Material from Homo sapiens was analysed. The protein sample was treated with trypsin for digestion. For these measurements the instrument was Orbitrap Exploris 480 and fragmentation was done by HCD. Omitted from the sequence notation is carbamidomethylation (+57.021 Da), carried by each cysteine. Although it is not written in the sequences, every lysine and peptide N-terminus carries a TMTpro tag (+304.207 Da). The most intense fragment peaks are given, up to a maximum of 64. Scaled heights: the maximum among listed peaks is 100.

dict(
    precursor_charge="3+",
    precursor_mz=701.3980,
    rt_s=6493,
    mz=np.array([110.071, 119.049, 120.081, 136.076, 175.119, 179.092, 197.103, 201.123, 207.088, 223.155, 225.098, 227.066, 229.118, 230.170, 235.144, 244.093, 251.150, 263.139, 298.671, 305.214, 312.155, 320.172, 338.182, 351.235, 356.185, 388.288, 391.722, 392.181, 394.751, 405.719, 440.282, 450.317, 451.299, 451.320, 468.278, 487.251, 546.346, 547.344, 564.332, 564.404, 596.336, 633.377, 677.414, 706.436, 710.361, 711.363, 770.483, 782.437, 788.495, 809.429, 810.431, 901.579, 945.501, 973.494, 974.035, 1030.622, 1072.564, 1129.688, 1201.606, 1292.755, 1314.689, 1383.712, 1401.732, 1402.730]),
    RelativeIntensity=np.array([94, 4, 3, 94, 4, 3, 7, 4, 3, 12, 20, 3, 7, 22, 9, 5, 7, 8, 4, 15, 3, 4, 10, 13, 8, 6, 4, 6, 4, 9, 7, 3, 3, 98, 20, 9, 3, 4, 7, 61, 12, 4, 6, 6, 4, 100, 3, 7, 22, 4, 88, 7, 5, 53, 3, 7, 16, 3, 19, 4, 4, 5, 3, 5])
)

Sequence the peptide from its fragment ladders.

Since the precursor at m/z 701.3980 has charge 3+, its neutral mass is 2101.172 Da.

y ions read from the C-terminal end; the starting point is water plus a proton (19.018):
y1 451.320: +432.302 = K(+304.21)
y2 564.404: +113.084 = L/I
y4 788.495: +224.091 = maybe H + S; order not shown
y5 901.579: +113.084 = L/I
y6 1030.622: +129.043 = E
y7 1129.688: +99.066 = V
y8 1292.755: +163.067 = Y
Delta mass, final y ion to intact peptide (MH+): 809.42 = an unread stretch

The b series is read from the N-terminus and starts from a proton (1.007):
b1 468.278: +467.271 = Y with the terminal +304.21
b2 596.336: +128.058 = Q
b3 711.363: +115.027 = D
b4 810.431: +99.068 = V
b5 973.494: +163.063 = Y
b6 1072.564: +99.070 = V
b7 1201.606: +129.042 = E
b8 1314.689: +113.083 = L/I
b9 1401.732: +87.043 = S
From the last b ion up to MH+ less water: 682.44 = an unread stretch

b 1401.732 plus y 564.404 differs from the neutral mass plus two protons by 137.05 = H

The peptide YQDVYVELSHIK is the match, with a theoretical mass of 2101.170 Da. The steps do not tell L from I, so the letters chosen there are not shown by the ladders.

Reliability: 99%
Matched peaks:
- y1, 451.320
- y2, 564.404
- y3 2+, 351.235
- y4, 788.495
- y4 2+, 394.751
- y5, 901.579
- y6, 1030.622
- y7, 1129.688
- y8, 1292.755
- b1, 468.278
- b2, 596.336
- b3, 711.363
- b4, 810.431
- b5, 973.494
- b6, 1072.564
- b7, 1201.606
- b8, 1314.689
- b9, 1401.732
- y4-H2O, 770.483
- b9-H2O, 1383.712
- a1, 440.282
- a4, 782.437
- a5, 945.501
- internal SH-CO, 197.103
- internal LS, 201.123
- internal SH-H2O, 207.088
- internal HI-CO, 223.155
- internal SH, 225.098
- internal VE, 229.118
- internal VY-CO, 235.144
- internal QD, 244.093
- internal HI, 251.150
- internal VY, 263.139
- internal LSH-H2O, 320.172
- internal LSH, 338.182
- internal YVE, 392.181
- immonium H, 110.071
- immonium Y, 136.076
- cleaved tag, 305.214
- b9 M+1, 1402.730